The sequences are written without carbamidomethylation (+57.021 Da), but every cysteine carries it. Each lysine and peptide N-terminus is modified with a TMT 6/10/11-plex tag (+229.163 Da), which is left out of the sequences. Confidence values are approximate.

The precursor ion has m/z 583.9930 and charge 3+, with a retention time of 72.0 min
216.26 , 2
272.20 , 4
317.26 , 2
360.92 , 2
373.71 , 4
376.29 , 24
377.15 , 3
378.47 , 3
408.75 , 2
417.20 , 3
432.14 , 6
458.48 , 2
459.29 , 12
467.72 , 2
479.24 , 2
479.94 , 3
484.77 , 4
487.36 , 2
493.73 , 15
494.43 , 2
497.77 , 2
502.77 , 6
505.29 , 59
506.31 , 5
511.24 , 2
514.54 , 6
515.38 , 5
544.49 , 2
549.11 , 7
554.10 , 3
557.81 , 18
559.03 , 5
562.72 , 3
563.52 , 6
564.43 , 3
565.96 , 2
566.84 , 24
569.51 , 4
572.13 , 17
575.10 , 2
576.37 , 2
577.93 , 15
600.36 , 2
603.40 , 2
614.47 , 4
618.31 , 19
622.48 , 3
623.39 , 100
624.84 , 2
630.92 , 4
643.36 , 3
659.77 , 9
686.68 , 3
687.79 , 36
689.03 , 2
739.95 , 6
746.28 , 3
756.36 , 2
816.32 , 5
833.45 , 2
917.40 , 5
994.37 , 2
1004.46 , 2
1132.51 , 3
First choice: SLEQETSQLEK [high]
Modified residues: only the fixed ones; Formula: C69[13C]8H130N16[15N]2O27; Intensity explained: 70%; Bonds covered: 6 of 10; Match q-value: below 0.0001; Source protein: Girdin (Ccdc88a, Q5SNZ0); Taxon: Mus musculus; Measured neutral mass: 1748.957 Da; Order not fixed by the main ion series: S1-E5
Ion assignments:
216.26 , 2 ?
272.20 , 4 ?
317.26 , 2 ?
360.92 , 2 ?
373.71 , 4 y4 2+
376.29 , 24 y1
377.15 , 3 y1 isotope
378.47 , 3 ?
408.75 , 2 ?
417.20 , 3 y5 2+
432.14 , 6 ?
458.48 , 2 ?
459.29 , 12 b6 2+
467.72 , 2 ?
479.24 , 2 ?
479.94 , 3 ?
484.77 , 4 ?
487.36 , 2 ?
493.73 , 15 b7-H2O 2+
494.43 , 2 ?
497.77 , 2 ?
502.77 , 6 b7 2+
505.29 , 59 y2
506.31 , 5 y2 isotope
511.24 , 2 ?
514.54 , 6 ?
515.38 , 5 ?
544.49 , 2 ?
549.11 , 7 ?
554.10 , 3 ?
557.81 , 18 b8-H2O 2+
559.03 , 5 ?
562.72 , 3 ?
563.52 , 6 ?
564.43 , 3 ?
565.96 , 2 ?
566.84 , 24 b8 2+
569.51 , 4 ?
572.13 , 17 ?
575.10 , 2 ?
576.37 , 2 ?
577.93 , 15 parent-H2O 3+
600.36 , 2 ?
603.40 , 2 ?
614.47 , 4 ?
618.31 , 19 y3
622.48 , 3 ?
623.39 , 100 b9 2+
624.84 , 2 ?
630.92 , 4 ?
643.36 , 3 ?
659.77 , 9 ?
686.68 , 3 ?
687.79 , 36 b10 2+
689.03 , 2 ?
739.95 , 6 ?
746.28 , 3 ?
756.36 , 2 ?
816.32 , 5 b5
833.45 , 2 y5
917.40 , 5 b6
994.37 , 2 ?
1004.46 , 2 b7
1132.51 , 3 b8

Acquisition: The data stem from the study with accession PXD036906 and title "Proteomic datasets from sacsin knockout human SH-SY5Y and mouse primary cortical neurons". Sample species: Mus musculus. For digestion, trypsin was used. Method used for fragmentation: CID. Expect fragment mass errors of up to 0.5 m/z.